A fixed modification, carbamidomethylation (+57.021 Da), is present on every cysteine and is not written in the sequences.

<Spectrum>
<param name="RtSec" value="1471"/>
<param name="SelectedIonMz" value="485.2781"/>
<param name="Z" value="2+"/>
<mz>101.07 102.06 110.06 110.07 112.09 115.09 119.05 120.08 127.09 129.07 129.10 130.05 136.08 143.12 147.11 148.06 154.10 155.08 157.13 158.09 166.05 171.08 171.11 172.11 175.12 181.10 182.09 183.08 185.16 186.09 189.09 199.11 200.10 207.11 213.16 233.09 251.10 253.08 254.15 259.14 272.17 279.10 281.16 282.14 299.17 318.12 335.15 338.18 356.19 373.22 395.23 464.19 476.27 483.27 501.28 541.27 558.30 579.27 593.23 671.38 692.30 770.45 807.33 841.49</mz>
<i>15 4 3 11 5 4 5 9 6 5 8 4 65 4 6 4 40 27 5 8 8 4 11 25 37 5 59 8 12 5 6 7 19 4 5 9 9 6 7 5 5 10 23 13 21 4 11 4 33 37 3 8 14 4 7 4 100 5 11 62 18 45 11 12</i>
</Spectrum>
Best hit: QAVIGQPTR
Probability: 99%
Alternatives: n/a
Modified residues: none
Precursor mass error: +1.4 ppm
Explained intensity: 64%
Cleavages seen: 7 of 8
Protein match: AB hydrolase-1 domain-containing protein (Synpcc7942_0234, Q31RQ3)
Species: Synechococcus elongatus
Neutral mass: 968.542 Da
Ion assignments: y_1 +R = 175.12 | y_3 +PT = 373.22 | y_4 +Q = 501.28 | y_5 +G = 558.30 | y_6 +I = 671.38 | y_7 +V = 770.45 | y_8 +A = 841.49 | b_2 +QA = 200.10 | b_3 +V = 299.17 | y_1-NH3 = 158.09 | y_2-NH3 = 259.14 | y_3-NH3 = 356.19 | y_4-H2O = 483.27 | y_5-NH3 = 541.27 | b_2-H2O = 182.09 | b_2-NH3 = 183.08 | b_3-H2O = 281.16 | b_3-NH3 = 282.14 | b_4-NH3 = 395.23 | a_1 = 101.07 | a_2 = 172.11 | parent-H2O^2 = 476.27 | internal AV-CO = 143.12 | internal AV = 171.11 | internal PT-H2O = 181.10 | internal VI-CO = 185.16 | internal GQ = 186.09 | internal PT = 199.11 | internal VI = 213.16 | immonium R-NH3 = 112.09

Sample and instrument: The sample was prepared from Synechococcus elongatus PCC 7942 = FACHB-805. The proteins had been digested by trypsin. Recorded on Q Exactive.